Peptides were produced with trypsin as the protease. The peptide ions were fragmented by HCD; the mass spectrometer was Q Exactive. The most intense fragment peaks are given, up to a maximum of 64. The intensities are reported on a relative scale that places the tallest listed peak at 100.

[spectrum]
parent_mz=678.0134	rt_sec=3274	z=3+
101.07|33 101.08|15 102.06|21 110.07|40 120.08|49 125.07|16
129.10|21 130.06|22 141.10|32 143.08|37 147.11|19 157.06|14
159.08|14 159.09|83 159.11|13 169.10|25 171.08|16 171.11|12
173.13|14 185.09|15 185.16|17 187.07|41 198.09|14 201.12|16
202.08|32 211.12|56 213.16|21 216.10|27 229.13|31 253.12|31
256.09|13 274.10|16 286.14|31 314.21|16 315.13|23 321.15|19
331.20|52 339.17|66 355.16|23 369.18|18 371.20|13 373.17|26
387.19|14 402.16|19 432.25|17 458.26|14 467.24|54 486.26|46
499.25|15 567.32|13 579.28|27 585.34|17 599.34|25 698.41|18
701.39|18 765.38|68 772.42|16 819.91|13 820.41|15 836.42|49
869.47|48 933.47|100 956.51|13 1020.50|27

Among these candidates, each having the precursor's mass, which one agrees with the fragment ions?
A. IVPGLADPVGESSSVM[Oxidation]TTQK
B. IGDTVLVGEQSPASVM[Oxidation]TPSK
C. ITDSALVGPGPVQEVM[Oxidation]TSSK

Result: B, IGDTVLVGEQSPASVM[Oxidation]TPSK. Counting the matched b and y ions gives 2 for A, 15 for B and 1 for C.

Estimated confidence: 99%
Ion assignments: 147.11 (y1) | 331.20 (y3) | 432.25 (y4) | 579.28 (y5) | 765.38 (y7) | 836.42 (y8) | 933.47 (y9) | 467.24 (y9^2) | 1020.50 (y10) | 171.11 (b2) | 286.14 (b3) | 387.19 (b4) | 486.26 (b5) | 599.34 (b6) | 698.41 (b7) | 129.10 (y1-H2O) | 701.39 (y7-CH4SO) | 869.47 (y9-CH4SO) | 956.51 (y10-CH4SO) | 369.18 (b4-H2O) | 458.26 (a5) | 256.09 (int GDT-H2O) | 274.10 (int GDT) | 314.21 (int TVL) | 315.13 (int GEQ) | 373.17 (int GDTV) | 402.16 (int GEQS) | 101.07 (imm Q) | 102.06 (imm E)